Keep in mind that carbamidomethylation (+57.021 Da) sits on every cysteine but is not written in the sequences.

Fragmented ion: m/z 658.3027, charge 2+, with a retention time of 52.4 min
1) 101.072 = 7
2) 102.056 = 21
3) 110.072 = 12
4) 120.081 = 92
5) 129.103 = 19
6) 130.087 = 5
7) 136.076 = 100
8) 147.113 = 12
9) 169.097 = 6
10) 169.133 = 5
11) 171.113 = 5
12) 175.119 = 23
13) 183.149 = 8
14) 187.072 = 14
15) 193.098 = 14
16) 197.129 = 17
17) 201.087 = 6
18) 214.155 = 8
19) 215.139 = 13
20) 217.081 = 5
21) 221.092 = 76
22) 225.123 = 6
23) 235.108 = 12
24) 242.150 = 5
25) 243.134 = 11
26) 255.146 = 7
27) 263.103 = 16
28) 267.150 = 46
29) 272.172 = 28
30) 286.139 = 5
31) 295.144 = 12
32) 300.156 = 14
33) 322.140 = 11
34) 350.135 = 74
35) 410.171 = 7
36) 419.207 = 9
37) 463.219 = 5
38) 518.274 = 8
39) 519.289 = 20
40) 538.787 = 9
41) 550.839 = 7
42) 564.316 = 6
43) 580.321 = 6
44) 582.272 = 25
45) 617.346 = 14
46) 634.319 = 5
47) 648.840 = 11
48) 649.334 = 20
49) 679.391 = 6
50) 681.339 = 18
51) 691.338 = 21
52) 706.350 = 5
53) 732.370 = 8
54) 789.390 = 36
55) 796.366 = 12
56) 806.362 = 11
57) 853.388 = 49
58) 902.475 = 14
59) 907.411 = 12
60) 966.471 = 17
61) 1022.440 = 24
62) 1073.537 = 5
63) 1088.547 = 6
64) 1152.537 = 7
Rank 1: YGELGDVYM(ox)PR
Posterior probability: 0.99
PTMs: oxidation on M9 | Share of listed intensity explained: 56% | Backbone bonds with an ion: 10 of 10 | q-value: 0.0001 | Protein: Splicing factor, arginine/serine-rich 2 (SC-35), isoform CRA_a (Esi_0164_0021, D7FM62) | Protein positions: 50-60 | Measured neutral mass: 1314.591 Da | Residues whose order the peaks leave open: none
Assignments: 136.076 (imm Y) | 221.092 (b2) | 350.135 (b3) | 853.388 (y7) | 789.390 (y7-CH4SO) | 272.172 (y2) | 582.272 (y4) | 175.119 (y1) | 102.056 (imm E) | 681.339 (y5) | 966.471 (y8) | 902.475 (y8-CH4SO) | 193.098 (a2) | 187.072 (internal GE) | 300.156 (internal GEL) | 215.139 (internal EL-CO) | 796.366 (y6) | 322.140 (a3) | 243.134 (internal EL) | 419.207 (y3) | 518.274 (y4-CH4SO) | 732.370 (y6-CH4SO) | 1152.537 (y10) | 255.146 (y2-NH3) | 225.123 (internal EL-H2O) | 286.139 (internal LGD) | 463.219 (b4) | 171.113 (internal LG)

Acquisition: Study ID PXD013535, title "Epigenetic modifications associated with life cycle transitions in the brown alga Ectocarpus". The sample was sourced from Ectocarpus siliculosus. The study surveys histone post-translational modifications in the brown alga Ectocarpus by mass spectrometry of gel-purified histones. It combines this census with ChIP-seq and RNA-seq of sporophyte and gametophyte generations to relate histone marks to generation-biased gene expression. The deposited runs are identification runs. The enzyme used for digestion was trypsin. Spectra were recorded on Q Exactive HF-X using HCD fragmentation.